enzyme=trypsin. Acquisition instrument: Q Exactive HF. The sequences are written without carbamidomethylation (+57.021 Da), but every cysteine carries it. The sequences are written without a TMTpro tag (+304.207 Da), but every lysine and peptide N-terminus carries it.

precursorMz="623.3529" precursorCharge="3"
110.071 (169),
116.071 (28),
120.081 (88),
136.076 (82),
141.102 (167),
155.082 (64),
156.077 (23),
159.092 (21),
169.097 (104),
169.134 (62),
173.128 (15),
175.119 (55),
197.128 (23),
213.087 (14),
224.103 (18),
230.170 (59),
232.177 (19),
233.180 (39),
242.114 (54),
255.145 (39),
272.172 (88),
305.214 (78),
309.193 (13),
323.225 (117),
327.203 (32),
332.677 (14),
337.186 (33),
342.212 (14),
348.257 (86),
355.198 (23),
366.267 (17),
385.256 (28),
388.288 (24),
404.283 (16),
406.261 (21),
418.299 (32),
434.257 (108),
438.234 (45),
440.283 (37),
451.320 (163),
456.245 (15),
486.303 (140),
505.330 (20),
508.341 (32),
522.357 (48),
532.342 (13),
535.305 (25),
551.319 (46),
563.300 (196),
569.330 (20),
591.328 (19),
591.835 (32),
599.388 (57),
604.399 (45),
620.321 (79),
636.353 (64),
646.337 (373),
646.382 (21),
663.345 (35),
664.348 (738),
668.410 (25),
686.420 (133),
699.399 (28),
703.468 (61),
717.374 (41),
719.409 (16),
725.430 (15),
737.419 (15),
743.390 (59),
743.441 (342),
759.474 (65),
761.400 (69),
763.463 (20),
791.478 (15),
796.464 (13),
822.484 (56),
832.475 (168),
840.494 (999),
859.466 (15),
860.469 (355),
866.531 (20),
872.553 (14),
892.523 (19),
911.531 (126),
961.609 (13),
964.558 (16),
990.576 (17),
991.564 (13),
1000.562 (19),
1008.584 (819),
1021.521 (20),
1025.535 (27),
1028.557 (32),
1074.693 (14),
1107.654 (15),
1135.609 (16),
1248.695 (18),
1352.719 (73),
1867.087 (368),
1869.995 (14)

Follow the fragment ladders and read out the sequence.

The precursor m/z of 623.3529 at charge 3+ translates to a neutral mass of 1867.037 Da.

y-ion ladder, read starting at the C-terminus, from H2O plus a proton (19.018):
y1 175.119: +156.101 = R
y2 272.172: +97.053 = P
y3 385.256: +113.084 = L/I
y4 486.303: +101.047 = T
y5 599.388: +113.085 = L/I
y6 686.420: +87.032 = S
y7 743.441: +57.021 = G
y8 840.494: +97.053 = P
y9 911.531: +71.037 = A
y10 1008.584: +97.053 = P
y11 1107.654: +99.070 = V
Between the last y ion and the whole peptide (MH+): 760.39 = a gap (residues unknown)

The b series is read from the N-terminus and starts from a proton (1.007):
b1 434.257: +433.250 = E with the terminal +304.21
b2 563.300: +129.043 = E
b3 664.348: +101.048 = T
b4 761.400: +97.052 = P
b5 860.469: +99.069 = V
b7 1028.557: +168.088 = a gap consistent with A + P

The peptide comes out as EETPVPAPGSITIPR, calculated mass 1867.038 Da. The masses do not tell L from I, so that choice is not read from the ladders.

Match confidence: confident
Peak identities: int. PA-CO (141.102) | int. PG (155.082) | int. PA (169.097) | int. PV-CO (169.134) | y1 (175.119) | int. PV (197.128) | int. PGS-H2O (224.103) | int. PGS (242.114) | y2-NH3 (255.145) | y2 (272.172) | tag ion (305.214) | int. PGSI (355.198) | y3 (385.256) | a1 (406.261) | b1 (434.257) | int. PGSIT (456.245) | y4 (486.303) | a2 (535.305) | b2 (563.300) | int. PGSITI (569.330) | y5 (599.388) | a3 (636.353) | b3-H2O (646.337) | b3 (664.348) | y6-H2O (668.410) | y6 (686.420) | y7-H2O (725.430) | b4-H2O (743.390) | y7 (743.441) | b4 (761.400) | y8-H2O (822.484) | a5 (832.475) | y8 (840.494) | b5 (860.469) | y9 (911.531) | y10-H2O (990.576) | y10-NH3 (991.564) | a7 (1000.562) | y10 (1008.584) | b7 (1028.557) | y11 (1107.654)